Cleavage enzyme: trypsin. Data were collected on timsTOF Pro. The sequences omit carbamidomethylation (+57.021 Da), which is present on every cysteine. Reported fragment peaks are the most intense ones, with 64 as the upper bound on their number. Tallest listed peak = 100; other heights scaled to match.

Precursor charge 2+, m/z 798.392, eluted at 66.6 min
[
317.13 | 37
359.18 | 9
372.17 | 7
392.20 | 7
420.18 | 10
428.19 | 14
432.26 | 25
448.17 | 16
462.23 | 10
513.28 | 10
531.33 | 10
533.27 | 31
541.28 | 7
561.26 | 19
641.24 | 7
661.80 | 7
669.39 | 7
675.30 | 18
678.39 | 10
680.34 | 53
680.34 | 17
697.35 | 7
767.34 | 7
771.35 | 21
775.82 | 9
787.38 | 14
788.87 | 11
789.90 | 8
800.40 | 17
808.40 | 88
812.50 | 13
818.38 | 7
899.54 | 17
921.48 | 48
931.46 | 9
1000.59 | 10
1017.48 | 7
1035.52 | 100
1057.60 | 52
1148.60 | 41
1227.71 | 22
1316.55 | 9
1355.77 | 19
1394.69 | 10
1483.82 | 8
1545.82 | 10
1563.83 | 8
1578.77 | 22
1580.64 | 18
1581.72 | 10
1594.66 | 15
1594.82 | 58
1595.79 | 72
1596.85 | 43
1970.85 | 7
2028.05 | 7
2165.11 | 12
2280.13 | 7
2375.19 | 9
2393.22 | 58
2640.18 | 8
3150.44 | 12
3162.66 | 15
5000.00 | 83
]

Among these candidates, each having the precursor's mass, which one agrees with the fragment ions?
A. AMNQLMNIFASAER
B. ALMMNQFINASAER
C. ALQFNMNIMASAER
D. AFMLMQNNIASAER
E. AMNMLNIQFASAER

Choice E, AMNMLNIQFASAER. b and y ion matches: 5 for A, 4 for B, 2 for C, 2 for D and 12 for E.

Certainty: high
Peaks accounted for: b3+ (317.13), int NML (359.18), b4+ (448.17), y4+ (462.23), y5+ (533.27), b5+ (561.26), b6+ (675.30), y6+ (680.34), y12++ (697.35), b7-NH3+ (771.35), y7+ (808.40), y8+ (921.48), y9+ (1035.52), y10+ (1148.60)